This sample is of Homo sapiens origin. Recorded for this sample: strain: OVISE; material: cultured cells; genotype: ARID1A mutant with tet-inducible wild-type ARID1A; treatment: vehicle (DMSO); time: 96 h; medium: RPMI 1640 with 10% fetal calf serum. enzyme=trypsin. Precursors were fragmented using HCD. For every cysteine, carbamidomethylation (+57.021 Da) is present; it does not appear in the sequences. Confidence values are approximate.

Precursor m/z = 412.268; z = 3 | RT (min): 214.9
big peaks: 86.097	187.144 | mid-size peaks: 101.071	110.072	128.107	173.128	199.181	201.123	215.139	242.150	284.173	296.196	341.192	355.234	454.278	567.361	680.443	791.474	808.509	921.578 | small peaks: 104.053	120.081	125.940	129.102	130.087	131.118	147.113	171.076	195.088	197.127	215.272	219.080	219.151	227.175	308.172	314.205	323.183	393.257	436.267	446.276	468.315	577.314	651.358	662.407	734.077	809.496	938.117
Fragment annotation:
y1: 147.11
y2: 284.17
y3: 341.19
y4: 454.28
y5: 567.36
y6: 680.44
y7: 808.51
y8: 921.58
b2: 201.12
b3: 314.21
y1-H2O: 129.10
y1-NH3: 130.09
y3-H2O: 323.18
y4-H2O: 436.27
y7-NH3: 791.47
b3-H2O: 296.20
a2: 173.13
int TL-CO: 187.14
int GH: 195.09
int TL-H2O: 197.13
int LL-CO: 199.18
int TL: 215.14
int LL: 227.18
int LQ: 242.15
int LGH: 308.17
int LLQ: 355.23
int LLQL: 468.32
imm L/I: 86.10
imm Q: 101.07
imm H: 110.07
Putative IDs:
1) VTLLQLLLGHK (confidence 99%)
Backbone bonds with an ion: 9 of 10
Residues the ladder does not order: V1-T2